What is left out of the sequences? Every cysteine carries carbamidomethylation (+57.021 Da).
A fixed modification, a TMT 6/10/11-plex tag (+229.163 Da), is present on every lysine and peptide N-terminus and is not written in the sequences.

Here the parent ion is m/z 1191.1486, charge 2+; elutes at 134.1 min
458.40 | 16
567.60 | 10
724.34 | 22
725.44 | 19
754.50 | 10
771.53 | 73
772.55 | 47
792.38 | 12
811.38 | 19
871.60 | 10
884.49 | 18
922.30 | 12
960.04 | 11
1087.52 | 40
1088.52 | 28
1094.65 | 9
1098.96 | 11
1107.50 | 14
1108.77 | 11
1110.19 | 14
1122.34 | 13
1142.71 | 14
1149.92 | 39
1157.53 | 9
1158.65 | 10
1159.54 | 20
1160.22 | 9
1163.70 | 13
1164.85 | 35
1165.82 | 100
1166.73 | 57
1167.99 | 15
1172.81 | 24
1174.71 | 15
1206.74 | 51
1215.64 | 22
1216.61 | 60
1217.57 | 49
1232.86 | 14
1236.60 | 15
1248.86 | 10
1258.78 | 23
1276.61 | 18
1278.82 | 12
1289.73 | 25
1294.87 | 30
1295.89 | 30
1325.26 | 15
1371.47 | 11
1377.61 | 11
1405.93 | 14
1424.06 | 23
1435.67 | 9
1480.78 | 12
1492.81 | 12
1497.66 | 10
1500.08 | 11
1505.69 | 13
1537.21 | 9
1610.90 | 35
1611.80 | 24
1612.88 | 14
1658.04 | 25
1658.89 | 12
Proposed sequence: VEHESFEEPALIPVTLSVR [highly likely]
Error: -0.6 ppm
Intensity explained: 50%
Backbone bonds with an ion: 7 of 18
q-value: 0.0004
Source protein: Nectin-2 (NECTIN2, Q92692)
Position in protein: 240-258
Order not shown by the fragments: V1-E2, H3-E4, F6-E7, P9-L11, P13-R19
Annotated peaks: 771.53: y7; 884.49: y8; 1165.82: y11; 1294.87: y12; 1658.04: y15; 458.40: b2; 724.34: b4; 811.38: b5; 1087.52: b7; 1216.61: b8; 1497.66: b11; 1610.90: b12; 754.50: y7-NH3; 772.55: y7 iso1; 1088.52: b7 iso1; 1166.73: y11 iso1; 1217.57: b8 iso1; 1295.89: y12 iso1; 1611.80: b12 iso1; 1658.89: y15 iso1

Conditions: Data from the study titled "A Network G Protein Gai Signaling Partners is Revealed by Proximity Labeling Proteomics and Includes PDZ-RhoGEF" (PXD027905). The sample analysed here came from Homo sapiens. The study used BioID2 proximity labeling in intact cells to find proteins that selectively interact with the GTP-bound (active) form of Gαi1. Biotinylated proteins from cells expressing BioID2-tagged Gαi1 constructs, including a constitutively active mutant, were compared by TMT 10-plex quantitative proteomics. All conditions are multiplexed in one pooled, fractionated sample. Enzyme used for proteolysis: trypsin. Recorded with CID fragmentation (instrument: Orbitrap Fusion). Fragment tolerance: 0.5 m/z.